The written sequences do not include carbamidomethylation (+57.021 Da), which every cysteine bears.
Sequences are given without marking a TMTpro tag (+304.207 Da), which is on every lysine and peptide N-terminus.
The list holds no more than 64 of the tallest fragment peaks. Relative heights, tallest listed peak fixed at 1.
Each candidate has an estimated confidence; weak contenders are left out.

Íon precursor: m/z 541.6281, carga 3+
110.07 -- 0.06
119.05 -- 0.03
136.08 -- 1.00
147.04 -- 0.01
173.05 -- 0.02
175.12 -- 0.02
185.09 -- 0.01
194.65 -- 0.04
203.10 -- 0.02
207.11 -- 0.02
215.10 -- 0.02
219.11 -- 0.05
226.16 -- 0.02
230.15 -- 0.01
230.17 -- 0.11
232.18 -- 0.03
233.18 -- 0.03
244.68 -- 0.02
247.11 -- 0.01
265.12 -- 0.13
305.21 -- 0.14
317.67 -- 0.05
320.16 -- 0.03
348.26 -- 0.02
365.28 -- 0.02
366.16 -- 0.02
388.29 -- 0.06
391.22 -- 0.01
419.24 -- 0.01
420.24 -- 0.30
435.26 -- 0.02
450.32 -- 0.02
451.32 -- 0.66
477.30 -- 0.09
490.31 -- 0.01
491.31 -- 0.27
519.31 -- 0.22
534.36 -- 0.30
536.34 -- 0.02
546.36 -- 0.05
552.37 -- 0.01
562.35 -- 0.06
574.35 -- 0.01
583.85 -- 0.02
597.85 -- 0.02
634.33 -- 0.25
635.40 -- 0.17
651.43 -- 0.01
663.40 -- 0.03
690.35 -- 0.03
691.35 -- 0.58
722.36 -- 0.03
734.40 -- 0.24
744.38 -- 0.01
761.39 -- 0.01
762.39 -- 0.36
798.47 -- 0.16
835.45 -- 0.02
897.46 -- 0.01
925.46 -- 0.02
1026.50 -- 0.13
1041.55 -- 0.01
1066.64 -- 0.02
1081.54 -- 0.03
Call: DVDGAYMNK via the M+2 peak (95%)
Chemical formula: C58[13C]14H115N13[15N]4O22S
Monoisotopic mass: 1619.8474 Da
Cleavages seen: 7 of 8
Source protein: Keratin, type II cytoskeletal 75 (Krt75, Q6IG05)
Residues: 250-258
Protein's organism: Rattus norvegicus
Neutral mass: 1621.862 Da (M+2 peak)
Matched peaks:
* 136.08 = Imm-Y
* 173.05 = internal-DG
* 215.10 = internal-VD
* 226.16 = y1++
* 305.21 = tag ion
* 420.24 = b1
* 451.32 = y1
* 491.31 = a2
* 519.31 = b2
* 634.33 = b3
* 691.35 = b4
* 734.40 = a5
* 744.38 = b5-H2O
* 762.39 = b5
* 897.46 = a6
* 925.46 = b6

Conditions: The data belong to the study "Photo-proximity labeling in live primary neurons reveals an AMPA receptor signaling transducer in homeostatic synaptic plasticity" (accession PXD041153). Species of origin: Rattus norvegicus. Sample details: material: primary neurons. Proteins were proteolysed with trypsin. Mass spectrometer: Orbitrap Exploris 480. Multiply charged fragments may be listed at their singly charged m/z, since the data were charge-deconvoluted.